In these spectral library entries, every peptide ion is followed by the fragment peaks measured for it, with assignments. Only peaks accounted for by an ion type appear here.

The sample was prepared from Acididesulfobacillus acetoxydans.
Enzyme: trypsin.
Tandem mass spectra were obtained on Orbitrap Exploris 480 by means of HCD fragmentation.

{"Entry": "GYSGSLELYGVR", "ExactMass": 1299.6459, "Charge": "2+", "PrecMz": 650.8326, "data": {"136.076": [0.644, "imm Y"],"175.120": [0.597, "y1"],"193.098": [0.995, "a2"],"221.094": [0.374, "b2"],"308.126": [0.161, "b3"],"331.211": [0.163, "y3"],"494.278": [0.380, "y4"],"607.356": [0.475, "y5"],"641.836": [0.176, "precursor-H2O^2"],"642.340": [0.181, "precursor-H2O^2+i"],"736.405": [0.695, "y6"],"849.490": [0.463, "y7"],"936.520": [0.268, "y8"],"993.546": [0.730, "y9"],"1063.557": [0.186, "y10-NH3"],"1080.568": [1.000, "y10"]}}
How sure: 99%

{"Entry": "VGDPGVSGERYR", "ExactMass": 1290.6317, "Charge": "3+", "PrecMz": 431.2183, "data": {"102.055": [0.028, "imm E"],"129.103": [0.239, "a2"],"136.077": [0.054, "imm Y"],"155.083": [0.045, "PG internal"],"157.098": [0.034, "b2"],"175.120": [0.117, "y1"],"254.152": [0.063, "PGV internal"],"272.125": [0.030, "b3"],"340.850": [0.069, "y9^3"],"384.194": [0.024, "y6^2"],"462.241": [0.091, "y8^2"],"502.256": [0.118, "y9-NH3^2"],"510.767": [1.000, "y9^2"],"596.792": [0.156, "y11^2"],"750.365": [0.025, "y6-NH3"]}}
How sure: 99%